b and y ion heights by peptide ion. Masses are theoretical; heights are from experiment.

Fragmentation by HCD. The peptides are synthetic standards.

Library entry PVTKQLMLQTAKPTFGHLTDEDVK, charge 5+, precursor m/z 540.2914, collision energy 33
246.181 100 <y2+>
147.113 58 <y1+>
197.128 33 <b2+>
679.833 32 <y12++>
706.325 27 <y6+>
819.409 18 <y7+>
490.251 16 <y4+>
426.271 13 <b4+>
596.304 12 <y16+++>
798.454 10 <b7+>
453.558 10 <y12+++>
562.320 9 <b15+++>
633.999 9 <y17+++>
715.373 9 <y19+++>
520.302 9 <b9++>
605.278 9 <y5+>
399.731 9 <b7++>
334.211 8 <b6++>
554.330 8 <b5+>
677.679 8 <y18+++>
580.783 8 <y10++>
298.176 8 <b3+>
631.307 7 <y11++>
667.414 6 <b6+>
743.880 6 <y13++>
519.935 5 <y14+++>
893.952 5 <y16++>
456.273 5 <b8++>
478.738 5 <y8++>
911.538 5 <b8+>
513.297 5 <b14+++>
829.923 5 <y15++>
1358.659 4 <y12+>
361.208 4 <y3+>
553.618 4 <y15+++>
410.208 3 <y7++>

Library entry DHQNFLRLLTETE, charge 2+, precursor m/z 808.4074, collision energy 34
253.093 100 <b2+>
249.108 24 <y2+>
381.152 21 <b3+>
1235.663 18 <y10+>
456.228 17 <b7++>
512.770 15 <b8++>
148.060 12 <y1+>
1363.722 10 <y11+>
974.552 9 <y8+>
1121.620 8 <y9+>
861.468 7 <y7+>
569.312 6 <b9++>
1137.616 6 <b9+>
495.195 5 <b4+>
619.836 5 <b10++>
642.263 5 <b5+>
911.448 5 <b7+>
684.357 5 <b11++>
750.894 4 <y12++>
1024.532 4 <b8+>
755.347 2 <b6+>
734.881 2 <b12++>
1367.707 2 <b11+>
479.198 2 <y4+>
1238.664 2 <b10+>
378.151 1 <y3+>
618.335 1 <y10++>
592.282 1 <y5+>
705.367 1 <y6+>
682.364 1 <y11++>

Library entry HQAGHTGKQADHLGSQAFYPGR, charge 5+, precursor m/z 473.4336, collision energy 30
329.193 100 <y3+>
473.236 48 <b9++>
575.612 44 <b17+++>
492.257 40 <y4+>
551.933 39 <b16+++>
509.247 21 <b15+++>
175.119 18 <y1+>
165.100 14 <y3++>
639.325 14 <y5+>
862.914 11 <b17++>
266.125 11 <b2+>
566.268 10 <b11++>
480.236 10 <b14+++>
232.140 8 <y2+>
827.396 7 <b16++>
461.229 6 <b13+++>
246.632 5 <y4++>
531.242 5 <b5+>
763.366 4 <b15++>
691.340 4 <b13++>
730.347 4 <b21+++>
710.362 4 <y6+>
634.798 4 <b12++>
409.207 3 <b8++>
423.534 3 <b12+++>
936.448 2 <b18++>

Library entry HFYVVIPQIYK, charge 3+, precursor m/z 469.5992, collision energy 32
648.372 100 <y5+>
547.266 83 <b4+>
646.335 63 <b5+>
285.135 44 <b2+>
448.198 33 <b3+>
324.689 31 <y5++>
423.260 23 <y3+>
310.176 13 <y2+>
147.113 11 <y1+>
551.319 10 <y4+>
761.456 9 <y6+>
759.419 2 <b6+>

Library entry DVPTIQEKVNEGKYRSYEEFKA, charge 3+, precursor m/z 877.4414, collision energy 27
1208.611 100 <y20++>
1053.019 45 <y17++>
924.468 37 <y15++>
1160.084 32 <y19++>
365.218 31 <y3+>
1109.561 31 <y18++>
215.103 29 <b2+>
218.150 28 <y2+>
860.420 23 <y14++>
1133.553 21 <b19++>
1207.087 17 <b20++>
988.989 15 <y16++>
312.155 12 <b3+>

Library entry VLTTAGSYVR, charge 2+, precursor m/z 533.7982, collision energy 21
213.160 100 <b2+>
854.437 98 <y8+>
581.304 60 <y5+>
427.722 48 <y8++>
652.341 31 <y6+>
753.389 31 <y7+>
314.207 26 <b3+>
486.292 18 <b5+>
484.264 9 <y9++>
524.283 8 <y4+>
967.521 5 <y9+>
437.251 4 <y3+>
415.255 4 <b4+>
175.119 3 <y1+>
274.187 2 <y2+>
377.198 2 <y7++>
543.314 2 <b6+>
630.346 1 <b7+>
892.477 1 <b9+>
326.674 1 <y6++>
793.409 1 <b8+>

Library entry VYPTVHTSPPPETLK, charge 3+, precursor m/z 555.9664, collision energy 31
702.380 100 <y13++>
781.445 52 <y7+>
868.477 24 <y8+>
684.393 23 <y6+>
263.139 21 <b2+>
969.525 19 <y9+>
553.796 18 <y10++>
391.226 15 <y7++>
587.340 10 <y5+>
147.113 8 <y1+>
1106.584 8 <y10+>
783.912 8 <y14++>
603.330 7 <y11++>
653.854 6 <y12++>
361.245 6 <y3+>
260.197 4 <y2+>
461.239 1 <b4+>
342.700 1 <y6++>

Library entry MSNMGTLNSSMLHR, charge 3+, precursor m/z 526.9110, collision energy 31
844.409 100 <y7+>
730.366 71 <y6+>
724.343 58 <y13++>
643.334 54 <y5+>
558.285 50 <y10++>
1115.563 39 <y10+>
312.178 36 <y2+>
957.493 36 <y8+>
425.262 36 <y3+>
623.805 34 <y11++>
333.123 33 <b3+>
556.302 32 <y4+>
175.119 31 <y1+>
219.080 30 <b2+>
479.250 19 <y8++>
680.827 17 <y12++>
1058.541 15 <y9+>
529.774 13 <y9++>
422.708 13 <y7++>
365.687 8 <y6++>
622.232 5 <b6+>
278.655 5 <y4++>
322.171 4 <y5++>
1246.603 4 <y11+>
213.135 2 <y3++>
464.163 2 <b4+>

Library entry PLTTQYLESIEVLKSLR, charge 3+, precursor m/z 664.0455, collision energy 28
890.496 100 <y15++>
211.144 39 <b2+>
839.972 28 <y14++>
725.419 24 <y12++>
947.038 17 <y16++>
844.525 17 <y7+>
789.448 17 <y13++>
312.192 16 <b3+>
503.330 15 <y4+>
616.414 15 <y5+>
375.235 14 <y3+>
643.888 13 <y11++>
715.482 12 <y6+>
522.824 9 <y9++>
1044.641 8 <y9+>
587.346 8 <y10++>
541.298 8 <b5+>
1173.684 7 <y10+>
704.361 7 <b6+>
422.766 6 <y7++>
1033.520 4 <b9+>
358.245 4 <y6++>
946.488 4 <b8+>
413.239 3 <b4+>
817.445 3 <b7+>
175.119 3 <y1+>
308.711 3 <y5++>
957.609 3 <y8+>
1286.768 3 <y11+>
1275.647 3 <b11+>
479.308 2 <y8++>
1449.831 2 <y12+>
288.203 2 <y2+>
1374.715 1 <b12+>
252.169 1 <y4++>

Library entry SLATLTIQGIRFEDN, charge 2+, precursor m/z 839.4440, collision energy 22
680.300 100 <y5+>
850.405 99 <y7+>
978.464 89 <y8+>
1192.596 75 <y10+>
524.199 46 <y4+>
1091.548 40 <y9+>
1154.689 38 <b11+>
248.088 33 <y2+>
486.292 31 <b5+>
373.208 30 <b4+>
587.340 27 <b6+>
773.417 24 <b14++>
201.123 23 <b2+>
272.160 20 <b3+>
828.483 20 <b8+>
739.386 20 <y13++>
1305.680 19 <y11+>
703.867 19 <y12++>
998.588 19 <b10+>
793.384 17 <y6+>
700.424 16 <b7+>
715.904 16 <b13++>
885.504 13 <b9+>
1430.800 13 <b13+>
377.130 10 <y3+>
1301.758 10 <b12+>
1406.727 9 <y12+>
133.061 6 <y1+>
577.848 6 <b11++>
1477.765 5 <y13+>
653.344 5 <y11++>
651.382 4 <b12++>
596.801 2 <y10++>
1545.827 2 <b14+>
795.928 1 <y14++>
546.278 1 <y9++>

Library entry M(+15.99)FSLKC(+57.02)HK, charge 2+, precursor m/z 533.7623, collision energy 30
772.413 100 <y6+>
147.113 47 <y1+>
295.111 46 <b2+>
444.202 36 <y3+>
572.297 31 <y4+>
685.381 26 <y5+>
919.482 23 <y7+>
382.143 22 <b3+>
284.172 20 <y2+>
386.710 19 <y6++>
460.245 13 <y7++>
783.353 10 <b6+>
495.227 5 <b4+>
460.710 4 <b7++>
623.322 3 <b5+>

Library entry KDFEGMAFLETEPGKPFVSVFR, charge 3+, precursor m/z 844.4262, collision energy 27
851.477 100 <y7+>
567.327 67 <y10++>
1133.647 51 <y10+>
1398.625 27 <b12+>
1006.519 23 <y18++>
1202.088 23 <y21++>
1144.575 20 <y20++>
926.408 15 <b8+>
1168.534 12 <b10+>
1039.492 12 <b9+>
520.240 11 <b4+>
520.250 11 <b9++>
708.302 11 <b6+>
912.488 11 <y16++>
876.970 11 <y15++>
244.129 11 <b2+>
1071.040 10 <y19++>
779.339 10 <b7+>
682.372 9 <y12++>
391.198 8 <b3+>
175.119 8 <y1+>
490.290 7 <y8++>
803.435 7 <y14++>
1363.737 6 <y12+>
508.288 6 <y4+>
1036.594 6 <y9+>
1269.582 6 <b11+>
426.242 6 <y7++>
584.771 5 <b10++>
978.008 5 <y17++>
746.893 4 <y13++>
754.425 4 <y6+>
635.295 4 <b11++>